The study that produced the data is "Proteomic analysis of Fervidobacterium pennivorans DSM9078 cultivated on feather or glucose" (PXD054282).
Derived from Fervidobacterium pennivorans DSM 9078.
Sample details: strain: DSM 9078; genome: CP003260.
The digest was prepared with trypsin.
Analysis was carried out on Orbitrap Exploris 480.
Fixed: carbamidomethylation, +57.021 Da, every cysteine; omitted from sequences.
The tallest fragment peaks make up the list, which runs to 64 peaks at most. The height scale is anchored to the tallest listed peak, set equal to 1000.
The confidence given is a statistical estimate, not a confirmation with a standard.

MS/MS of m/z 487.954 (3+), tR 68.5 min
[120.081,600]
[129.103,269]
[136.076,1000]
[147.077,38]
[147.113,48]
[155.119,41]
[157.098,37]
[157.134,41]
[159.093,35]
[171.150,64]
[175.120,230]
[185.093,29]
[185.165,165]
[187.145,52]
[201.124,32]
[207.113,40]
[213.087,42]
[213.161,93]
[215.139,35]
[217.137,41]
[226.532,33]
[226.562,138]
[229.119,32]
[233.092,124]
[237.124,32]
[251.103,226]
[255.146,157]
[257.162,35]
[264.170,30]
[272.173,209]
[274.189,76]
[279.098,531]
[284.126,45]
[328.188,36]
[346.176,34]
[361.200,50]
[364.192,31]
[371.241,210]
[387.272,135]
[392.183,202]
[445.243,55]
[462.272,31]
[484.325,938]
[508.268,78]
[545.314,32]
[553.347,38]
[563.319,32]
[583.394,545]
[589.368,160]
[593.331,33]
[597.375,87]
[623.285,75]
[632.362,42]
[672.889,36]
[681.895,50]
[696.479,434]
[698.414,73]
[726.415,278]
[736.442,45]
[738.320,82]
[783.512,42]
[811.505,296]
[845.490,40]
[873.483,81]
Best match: VVRIEEFTTLVR
Probability: 0.99
PTMs: none | Calculated monoisotopic mass: 1460.8351 Da | Matched intensity: 22% | Bonds covered: 8 of 11 | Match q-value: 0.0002 | Protein's organism: Fervidobacterium pennivorans | Measured neutral mass: 1460.840 Da | Stretches of unproven order: R3-E5
Annotated peaks: 175.120 y1, 274.189 y2, 387.272 y3, 589.368 y5, 736.442 y6, 632.362 y10^2, 681.895 y11^2, 597.375 b5, 726.415 b6, 873.483 b7, 257.162 y2-NH3, 545.314 y9-H2O^2, 672.889 y11-H2O^2, 171.150 a2, 845.490 a7, 120.081 Imm-F
Probably mixed in: YDLVLVPR [z=2] - 272.173 y2, 279.098 b2, 371.241 y3, 392.183 b3, 484.325 y4, 583.394 y5, 696.479 y6, 811.505 y7